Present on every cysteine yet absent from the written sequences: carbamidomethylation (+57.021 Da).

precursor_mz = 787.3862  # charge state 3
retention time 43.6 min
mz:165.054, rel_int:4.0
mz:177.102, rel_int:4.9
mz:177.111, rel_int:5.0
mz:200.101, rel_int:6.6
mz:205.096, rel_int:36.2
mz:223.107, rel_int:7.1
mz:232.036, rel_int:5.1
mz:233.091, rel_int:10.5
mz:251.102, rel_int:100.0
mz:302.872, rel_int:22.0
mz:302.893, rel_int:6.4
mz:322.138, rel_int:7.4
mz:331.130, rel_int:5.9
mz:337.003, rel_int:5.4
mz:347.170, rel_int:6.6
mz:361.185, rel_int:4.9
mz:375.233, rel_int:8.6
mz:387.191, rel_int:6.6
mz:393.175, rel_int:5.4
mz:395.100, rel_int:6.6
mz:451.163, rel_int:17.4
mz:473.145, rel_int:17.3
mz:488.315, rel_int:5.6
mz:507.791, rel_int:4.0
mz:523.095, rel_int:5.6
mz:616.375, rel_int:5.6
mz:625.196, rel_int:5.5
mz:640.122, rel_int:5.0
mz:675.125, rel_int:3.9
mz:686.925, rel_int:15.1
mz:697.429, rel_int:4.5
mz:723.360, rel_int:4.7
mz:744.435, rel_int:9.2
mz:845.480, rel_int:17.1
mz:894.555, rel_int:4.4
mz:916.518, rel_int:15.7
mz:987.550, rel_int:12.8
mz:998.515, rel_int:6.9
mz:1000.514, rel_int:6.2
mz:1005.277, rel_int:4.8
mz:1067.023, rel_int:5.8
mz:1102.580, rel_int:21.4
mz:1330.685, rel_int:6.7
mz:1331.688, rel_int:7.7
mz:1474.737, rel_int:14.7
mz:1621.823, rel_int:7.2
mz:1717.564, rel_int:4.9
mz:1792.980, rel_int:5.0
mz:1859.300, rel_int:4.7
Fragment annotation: 251.102: b2, 205.096: internal FG, 1102.580: y10, 845.480: y7, 916.518: y8, 1474.737: y14, 987.550: y9, 233.091: b2-18, 744.435: y6, 375.233: y3, 1331.688: y12 isotope, 322.138: b3, 1621.823: y15, 223.107: a2, 1330.685: y12, 347.170: internal FAQ, 200.101: internal AQ, 488.315: y4, 616.375: y5, 393.175: b4, 177.102: internal FG-28, 361.185: internal AAFA
Best candidate: EVAAFAQFGSDLDAATQQLLSR with a sodium ion in place of a proton (+21.982 Da); the site is not settled
Estimated probability: 0.90
Protein: ATP synthase F(1) complex subunit alpha, mitochondrial (Atp5f1a, Q03265); Neutral mass: 2359.137 Da

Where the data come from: Sampled organism(s): Mus musculus. Heart lysates in RIPA buffer immunoprecipitated with anti-DBT, anti-MCCA or IgG on protein G beads; tryptic peptides analysed label-free by nanoLC C18 on Q Exactive HF, positive ESI, data-dependent acquisition. Sample conditions: genotype: wild type; treatment: anti-MCCA antibody pull-down. Cleaved with trypsin. Which fragmentation method? HCD.